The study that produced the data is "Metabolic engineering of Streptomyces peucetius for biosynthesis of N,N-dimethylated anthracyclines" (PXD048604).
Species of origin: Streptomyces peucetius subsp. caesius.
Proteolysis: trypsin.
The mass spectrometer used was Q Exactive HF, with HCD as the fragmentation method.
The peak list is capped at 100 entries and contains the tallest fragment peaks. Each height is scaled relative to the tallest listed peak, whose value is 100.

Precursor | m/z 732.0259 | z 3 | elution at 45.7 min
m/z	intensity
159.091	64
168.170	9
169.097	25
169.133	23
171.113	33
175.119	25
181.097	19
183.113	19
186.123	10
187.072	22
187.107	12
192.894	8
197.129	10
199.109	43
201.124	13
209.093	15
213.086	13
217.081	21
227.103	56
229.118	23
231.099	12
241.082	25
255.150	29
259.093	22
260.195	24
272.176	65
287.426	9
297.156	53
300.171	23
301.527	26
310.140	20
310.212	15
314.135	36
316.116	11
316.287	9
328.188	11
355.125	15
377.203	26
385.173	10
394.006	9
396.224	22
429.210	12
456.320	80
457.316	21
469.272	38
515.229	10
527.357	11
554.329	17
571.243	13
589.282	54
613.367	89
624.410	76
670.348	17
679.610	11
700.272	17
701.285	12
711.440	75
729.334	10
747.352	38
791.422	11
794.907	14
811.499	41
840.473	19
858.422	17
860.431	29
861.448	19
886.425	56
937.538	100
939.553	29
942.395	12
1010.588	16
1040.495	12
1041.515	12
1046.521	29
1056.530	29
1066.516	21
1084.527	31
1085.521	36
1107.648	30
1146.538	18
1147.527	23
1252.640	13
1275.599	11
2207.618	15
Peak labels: 159.09 -> immonium W, 260.20 -> y2, 272.18 -> a2, 300.17 -> b2, 310.21 -> internal PVL, 314.14 -> internal PES, 316.12 -> internal GEE, 385.17 -> internal PTEG, 429.21 -> b3, 456.32 -> y4, 469.27 -> y9 2+, 527.36 -> y5, 624.41 -> y6, 711.44 -> y7, 840.47 -> y8, 937.54 -> y9, 1252.64 -> y12
Assignment: WIEEPTEGGEEPESPAPVLK (prob. 99%)
PTMs: none; Calculated monoisotopic mass: 2193.0477 Da; Error: +3.7 ppm; Intensity explained: 31%; Bond coverage: 10 of 19; Protein: YcnI family protein (OGH68_18250, A0ABY6I8G4)